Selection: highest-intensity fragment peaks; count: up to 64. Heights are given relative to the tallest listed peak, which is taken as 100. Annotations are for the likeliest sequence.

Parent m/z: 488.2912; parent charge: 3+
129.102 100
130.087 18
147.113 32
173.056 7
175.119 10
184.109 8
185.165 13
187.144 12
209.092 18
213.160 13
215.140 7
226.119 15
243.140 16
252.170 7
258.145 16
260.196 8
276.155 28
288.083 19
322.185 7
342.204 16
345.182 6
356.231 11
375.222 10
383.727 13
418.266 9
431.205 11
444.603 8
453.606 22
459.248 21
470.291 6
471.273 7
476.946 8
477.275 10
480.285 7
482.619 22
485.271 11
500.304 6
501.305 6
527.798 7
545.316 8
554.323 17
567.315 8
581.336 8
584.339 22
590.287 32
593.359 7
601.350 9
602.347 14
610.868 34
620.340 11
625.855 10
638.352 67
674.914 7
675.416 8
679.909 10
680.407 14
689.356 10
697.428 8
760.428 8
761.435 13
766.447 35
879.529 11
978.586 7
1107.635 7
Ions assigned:
147.11 y1
260.20 y2
418.27 y4
581.34 y5
638.35 y6
766.45 y7
383.73 y7^2
879.53 y8
978.59 y9
1107.64 y10
554.32 y10^2
610.87 y11^2
674.91 y12^2
243.14 b2
356.23 b3
485.27 b4
584.34 b5
697.43 b6
602.35 b11^2
129.10 y1-H2O
130.09 y1-NH3
620.34 y6-H2O
545.32 y10-H2O^2
226.12 b2-NH3
567.32 b5-NH3
680.41 b6-NH3
482.62 parent-NH3^3
185.17 int VI-CO
187.14 int TL-CO
213.16 int VI
215.14 int TL
342.20 int IEV
675.42 y12^2 isotope
Peptide call: NKIEVIKGYGTLK
Estimated confidence: very likely
Elemental formula: C67H115N17O19; Precursor mass error: -2.6 ppm; Matched intensity: 63%; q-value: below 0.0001; Organism: Cellulophaga lytica
Likely co-fragmented peptide: DGDVMHFR, charge 2, m/z 488.72; its peaks: b2 173.06, y1 175.12, b3 288.08, y2 322.19, y3 459.25, y4 590.29, y5 689.36

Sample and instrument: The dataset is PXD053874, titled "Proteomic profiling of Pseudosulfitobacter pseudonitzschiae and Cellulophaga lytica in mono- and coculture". Species in the dataset: Cellulophaga lytica and Pseudosulfitobacter pseudonitzschiae. Protease for the digest: trypsin. Fragmentation was carried out by HCD, with Orbitrap Exploris 480 as the instrument.